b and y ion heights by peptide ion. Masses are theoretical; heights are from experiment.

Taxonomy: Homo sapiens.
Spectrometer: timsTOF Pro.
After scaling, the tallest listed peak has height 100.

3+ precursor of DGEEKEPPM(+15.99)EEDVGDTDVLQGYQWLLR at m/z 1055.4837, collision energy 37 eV
288.2030	74	y2
401.2871	58	y3
431.1409	37	b4
532.2878	46	y8²⁺
559.2358	39	b5
587.3664	63	y4
588.8298	47	y9²⁺
688.2784	100	b6
701.7694	67	b12²⁺
715.4250	32	y5
746.4014	33	y12²⁺
751.3036	56	b13²⁺
785.3312	32	b7
832.4255	59	y14²⁺
837.3278	24	b15²⁺
878.4883	25	y6
881.9598	56	y15²⁺
887.8516	37	b16²⁺
935.5098	85	y7
939.4733	67	y16²⁺
945.3651	68	b17²⁺
994.8993	53	b18²⁺
1003.9946	55	y17²⁺
1029.4193	18	b9
1051.4413	41	b19²⁺
1063.5684	35	y8
1115.4706	33	b20²⁺
1142.0336	22	y19²⁺
1143.9813	83	b21²⁺
1176.6525	10	y9
1225.5131	38	b22²⁺
1239.0863	38	y21²⁺
1287.5045	22	b11
1289.5424	52	b23²⁺
1390.7478	27	y11
1402.5315	25	b12
1439.1240	50	b25²⁺
1491.7954	38	y12
1495.6660	48	b26²⁺
1501.5999	27	b13
1663.8439	45	y14

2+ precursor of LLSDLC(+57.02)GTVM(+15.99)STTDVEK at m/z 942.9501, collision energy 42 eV
276.1554	100	y2
314.2074	63	b3
375.2238	48	y3
429.2344	72	b4
490.2508	28	y4
542.3184	66	b5
591.2985	28	y5
692.3461	33	y6
702.3491	51	b6
759.3705	44	b7
779.3781	59	y7
860.4182	51	b8
926.4135	44	y8
959.4866	56	b9
1025.4819	29	y9
1126.5297	32	y10
1183.5511	29	y11
1343.5818	12	y12
1456.6658	28	y13

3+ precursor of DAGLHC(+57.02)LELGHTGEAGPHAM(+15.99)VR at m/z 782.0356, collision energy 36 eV
244.0928	58	b3
363.6894	52	y6²⁺
392.2001	36	y7²⁺
421.2228	25	y3
448.7002	35	b8²⁺
492.2599	32	y4
494.2358	100	b5
520.7507	32	y10²⁺
571.2746	34	y11²⁺
602.2824	90	b11²⁺
629.3188	17	y5
639.8040	64	y12²⁺
652.8062	37	b12²⁺
654.2664	45	b6
668.3148	37	y13²⁺
681.3170	21	b13²⁺
724.8568	33	y14²⁺
726.3716	47	y6
745.8383	52	b14²⁺
767.3505	27	b7
781.3568	28	b15²⁺
783.3930	47	y7
789.3781	25	y15²⁺
809.8676	18	b16²⁺
854.4301	14	y8
896.3931	38	b8
925.9354	44	y17²⁺
926.9234	22	b18²⁺
962.4420	29	b19²⁺
983.4727	27	y9
994.4649	77	y18²⁺
1009.4772	27	b9
1035.9596	16	b20²⁺
1040.4941	47	y10
1066.4987	6	b10
1085.4939	20	b21²⁺
1141.5419	23	y11
1335.6222	21	y13

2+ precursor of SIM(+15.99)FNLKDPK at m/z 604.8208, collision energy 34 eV
244.1656	100	y2
348.1588	24	b3
359.1925	24	y3
487.2875	27	y4
495.2272	13	b4
600.3715	24	y5
609.2701	9	b5
714.4145	81	y6
722.3542	31	b6
850.4492	27	b7
861.4828	52	y7
965.4761	25	b8
1008.5182	21	y8

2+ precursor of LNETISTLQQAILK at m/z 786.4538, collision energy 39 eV
228.1343	31	b2
260.1969	29	y2
357.1768	86	b3
373.2809	27	y3
444.3181	45	y4
458.2245	100	b4
571.3086	26	b5
572.3766	25	y5
658.3406	23	b6
700.4352	42	y6
759.3883	18	b7
813.5193	59	y7
872.4724	22	b8
914.5670	57	y8
1000.5309	30	b9
1001.5990	80	y9
1114.6830	32	y10
1128.5895	38	b10
1199.6266	31	b11
1215.7307	26	y11
1312.7107	5	b12
1344.7733	17	y12

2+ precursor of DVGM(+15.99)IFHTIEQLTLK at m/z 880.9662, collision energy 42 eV
361.2445	41	y3
419.1595	100	b4
474.3286	11	y4
532.2436	61	b5
679.3120	42	b6
731.4298	24	y6
844.5139	58	y7
945.5615	46	y8
1030.5027	81	b9
1159.5452	59	b10
1287.6038	34	b11

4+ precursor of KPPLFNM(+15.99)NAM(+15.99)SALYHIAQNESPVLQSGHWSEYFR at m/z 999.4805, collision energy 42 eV
351.1663	63	y5²⁺
436.2918	53	b4
512.7354	89	y7²⁺
515.2629	31	b9²⁺
583.3602	49	b5
584.7621	43	y9²⁺
614.2933	53	y4
667.8152	64	b12²⁺
701.3253	11	y5
724.3572	48	b13²⁺
803.3940	60	y13²⁺
844.4386	28	b7
846.9101	67	y14²⁺
887.4046	38	y6
930.9604	58	b16²⁺
966.4789	100	b17²⁺
968.4528	85	y16²⁺
1024.4635	10	y7
1068.0007	59	y18²⁺
1081.4850	43	y8
1124.5427	43	y19²⁺
1152.0510	53	b20²⁺
1168.5171	28	y9
1193.0721	21	y20²⁺
1195.5670	24	b21²⁺
1274.6039	68	y21²⁺
1293.6276	65	b23²⁺
1610.7705	11	b14

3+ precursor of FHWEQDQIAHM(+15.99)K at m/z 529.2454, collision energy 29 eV
285.1346	95	b2
294.1482	21	y2
364.6612	55	b5²⁺
372.1971	26	y6²⁺
422.1747	69	b6²⁺
431.2071	33	y3
471.2139	51	b3
502.2442	100	y4
578.2645	14	b9²⁺
600.2565	50	b4
615.3283	36	y5
646.7940	18	b10²⁺
651.3008	43	y10²⁺
719.8303	57	y11²⁺
720.3117	11	b11²⁺
728.3151	63	b5
743.3869	13	y6
843.3420	38	b6
858.4138	23	y7
971.4006	33	b7
986.4724	14	y8
1155.5217	26	b9

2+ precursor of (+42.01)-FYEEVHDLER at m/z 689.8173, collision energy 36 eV
304.1616	45	y2
353.1496	39	b2
417.2456	74	y3
482.1922	56	b3
532.2725	72	y4
611.2347	35	b4
669.3315	100	y5
710.3032	8	b5
768.3999	47	y6
847.3621	4	b6
897.4424	46	y7
962.3890	4	b7
1026.4851	75	y8
1075.4731	19	b8
1189.5483	19	y9

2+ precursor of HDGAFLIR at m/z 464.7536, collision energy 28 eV
253.0931	17	b2
288.2030	26	y2
310.1146	23	b3
401.2871	15	y3
528.2202	28	b5
548.3555	14	y4
619.3926	22	y5
641.3042	29	b6
676.4141	84	y6
791.4410	100	y7

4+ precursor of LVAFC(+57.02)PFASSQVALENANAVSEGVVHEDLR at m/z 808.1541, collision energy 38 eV
213.1598	11	b2
284.1969	49	b3
288.2030	48	y2
384.7036	55	y6²⁺
403.2299	39	y3
431.2653	54	b4
462.7485	95	y8²⁺
527.2698	47	y9²⁺
532.2725	29	y4
570.7858	21	y10²⁺
591.2960	94	b5
620.3200	66	y11²⁺
655.8386	45	y12²⁺
669.3315	100	y5
688.3487	38	b6
712.8600	75	y13²⁺
748.3786	48	y14²⁺
768.3999	53	y6
805.4001	54	y15²⁺
835.4171	17	b7
867.4683	9	y7
869.9214	11	y16²⁺
906.4542	35	b8
924.4897	46	y8
926.4634	100	y17²⁺
961.9819	65	y18²⁺
993.4863	18	b9
1011.5162	45	y19²⁺
1053.5323	91	y9
1075.5454	11	y20²⁺
1080.5183	50	b10
1119.0615	67	y21²⁺
1140.5643	38	y10
1162.5775	43	y22²⁺
1208.5769	18	b11
1239.6328	31	y11

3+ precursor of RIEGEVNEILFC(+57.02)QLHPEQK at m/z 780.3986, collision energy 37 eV
270.1924	7	b2
275.1714	10	y2
319.6665	14	y5²⁺
342.6874	19	b6²⁺
399.2350	8	b3
399.7089	17	b7²⁺
404.2140	11	y3
440.2378	13	y7²⁺
456.2565	8	b4
464.2302	26	b8²⁺
501.2668	100	y4
520.2531	12	y8²⁺
520.7722	21	b9²⁺
577.3142	13	b10²⁺
585.2991	21	b5
593.7873	29	y9²⁺
638.3256	39	y5
650.3293	14	y10²⁺
650.8484	15	b11²⁺
684.3675	41	b6
730.8638	18	b12²⁺
751.4097	23	y6
771.3927	12	y12²⁺
794.8931	6	b13²⁺
798.4105	22	b7
851.4351	11	b14²⁺
879.4683	11	y7
919.9645	22	b15²⁺
927.4531	58	b8
970.9803	10	y16²⁺
1033.0122	13	b17²⁺
1039.4989	25	y8
1040.5371	12	b9
1097.0415	12	b18²⁺
1153.6212	6	b10
1186.5674	15	y9
1299.6514	5	y10
1300.6896	7	b11
1460.7202	5	b12
1588.7788	6	b13